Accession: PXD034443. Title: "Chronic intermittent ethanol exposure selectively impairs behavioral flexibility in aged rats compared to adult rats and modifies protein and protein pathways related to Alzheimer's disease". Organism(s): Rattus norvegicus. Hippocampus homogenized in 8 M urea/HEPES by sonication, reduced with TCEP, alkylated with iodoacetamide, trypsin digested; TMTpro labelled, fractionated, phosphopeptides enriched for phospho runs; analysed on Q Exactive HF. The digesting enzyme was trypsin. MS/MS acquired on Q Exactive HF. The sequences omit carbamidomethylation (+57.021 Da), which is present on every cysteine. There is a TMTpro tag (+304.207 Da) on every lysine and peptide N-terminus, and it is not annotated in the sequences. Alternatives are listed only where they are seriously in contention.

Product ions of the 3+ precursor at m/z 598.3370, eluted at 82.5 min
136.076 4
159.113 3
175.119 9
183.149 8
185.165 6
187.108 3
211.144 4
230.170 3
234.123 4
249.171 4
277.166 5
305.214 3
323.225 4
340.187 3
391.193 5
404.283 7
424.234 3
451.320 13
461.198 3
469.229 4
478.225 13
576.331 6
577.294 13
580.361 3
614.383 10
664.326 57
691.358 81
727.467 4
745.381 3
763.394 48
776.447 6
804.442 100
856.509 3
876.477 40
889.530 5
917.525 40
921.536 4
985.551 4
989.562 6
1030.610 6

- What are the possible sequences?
  VGDDLILVSVSSER
How sure: near certain

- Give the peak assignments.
  159.11 is internal-VS-CO, 175.12 is y1, 187.11 is internal-VS, 305.21 is intact tag, 391.19 is y3, 404.28 is b1, 461.20 is y4-NH3, 478.23 is y4, 576.33 is b3, 577.29 is y5, 664.33 is y6, 691.36 is b4, 745.38 is y7-H2O, 763.39 is y7, 776.45 is a5, 804.44 is b5, 876.48 is y8, 889.53 is a6, 917.53 is b6, 989.56 is y9, 1030.61 is b7

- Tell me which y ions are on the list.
  y1, y3, y4, y5, y6, y7, y8 and y9.

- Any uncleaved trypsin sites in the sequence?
  No, none.

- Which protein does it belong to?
  Ryanodine receptor 1 (Ryr1, F1LMY4), residues 166 to 179; number of other genes with the same peptide: 1.

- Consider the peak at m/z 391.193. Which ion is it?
  That peak, m/z 391.193, is y3: the last 3 residues (SER), charge 1+.